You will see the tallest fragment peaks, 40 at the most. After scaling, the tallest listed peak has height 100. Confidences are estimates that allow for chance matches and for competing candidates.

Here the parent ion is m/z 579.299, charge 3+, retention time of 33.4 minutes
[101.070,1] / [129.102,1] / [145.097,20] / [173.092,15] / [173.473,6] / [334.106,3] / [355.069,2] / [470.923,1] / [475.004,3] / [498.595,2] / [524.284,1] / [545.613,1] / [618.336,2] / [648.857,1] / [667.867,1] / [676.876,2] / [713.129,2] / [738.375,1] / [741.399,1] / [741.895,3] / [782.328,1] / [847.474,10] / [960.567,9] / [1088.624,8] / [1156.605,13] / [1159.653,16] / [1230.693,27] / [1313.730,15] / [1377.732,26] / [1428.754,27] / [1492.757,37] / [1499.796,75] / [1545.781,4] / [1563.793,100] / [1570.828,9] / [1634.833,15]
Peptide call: TAADM(+15.99)AAQITKRKWE 99%
Calculated monoisotopic mass: 1734.8723 Da
Share of listed intensity explained: 91%
Bonds covered: 10 of 14
Peaks accounted for: y13+ = 1563.793, y13-CH4SO+ = 1499.796, y12+ = 1492.757, y12-CH4SO+ = 1428.754, y10+ = 1230.693, y11+ = 1377.732, a2+ = 145.097, y9+ = 1159.653, y11-CH4SO+ = 1313.730, y14+ = 1634.833, b2+ = 173.092, y6+ = 847.474, y7+ = 960.567, b14-H2O+ = 1570.828, y8+ = 1088.624, y13-H2O+ = 1545.781, ADM(+15.99) internal = 334.106, y4+ = 618.336, imm. Q = 101.070, y14+++ = 545.613, y12-NH3++ = 738.375

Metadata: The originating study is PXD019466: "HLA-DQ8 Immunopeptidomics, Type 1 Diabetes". The origin of the sample is Homo sapiens. The sample: material: B lymphoblastoid cells (EBV-transformed), HLA-DQ8 immunopurified peptides; extract: anti-HLA-DQ immunoaffinity, acid elution. Protease digestion: not performed. MS used: Orbitrap Fusion.